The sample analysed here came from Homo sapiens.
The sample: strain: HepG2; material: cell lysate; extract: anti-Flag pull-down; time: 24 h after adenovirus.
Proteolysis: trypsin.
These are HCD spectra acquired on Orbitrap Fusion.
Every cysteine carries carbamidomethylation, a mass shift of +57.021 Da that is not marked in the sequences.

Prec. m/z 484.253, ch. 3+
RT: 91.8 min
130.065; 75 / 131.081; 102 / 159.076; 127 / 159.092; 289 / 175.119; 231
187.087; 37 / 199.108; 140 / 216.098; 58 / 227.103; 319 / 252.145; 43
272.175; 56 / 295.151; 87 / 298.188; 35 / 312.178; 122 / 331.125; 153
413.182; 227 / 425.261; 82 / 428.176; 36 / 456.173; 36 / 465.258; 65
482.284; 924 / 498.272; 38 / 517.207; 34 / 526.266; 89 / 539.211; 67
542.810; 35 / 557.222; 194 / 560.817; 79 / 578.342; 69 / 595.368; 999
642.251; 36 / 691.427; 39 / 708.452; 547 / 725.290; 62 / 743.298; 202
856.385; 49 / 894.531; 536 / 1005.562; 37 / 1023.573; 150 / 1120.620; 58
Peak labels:
mz,ion
175.119,y1 +R
312.178,y2 +H
425.261,y3 +L
482.284,y4 +G
595.368,y5 +L
298.188,y5^2+
708.452,y6 +L
894.531,y7 +W
1023.573,y8 +E
1120.620,y9 +P
560.817,y9^2+
159.076,b2 +TG
216.098,b3 +G
331.125,b4 +D
428.176,b5 +P
557.222,b6 +E
743.298,b7 +W
856.385,b8 +L
295.151,y2-NH3
465.258,y4-NH3
578.342,y5-NH3
691.427,y6-NH3
1005.562,y8-H2O
539.211,b6-H2O
725.290,b7-H2O
131.081,a2
199.108,int(PE-CO)
227.103,int(PE)
413.182,int(PEW)
526.266,int(PEWL)
159.092,W immonium
Suggested sequence: TGGDPEWLLGLHR, probability 0.99
Mods: none | Molecular formula: C65H99N19O19 | Matched intensity: 94% | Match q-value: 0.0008 | Species: Homo sapiens | Peptide ends: one end was not made by the enzyme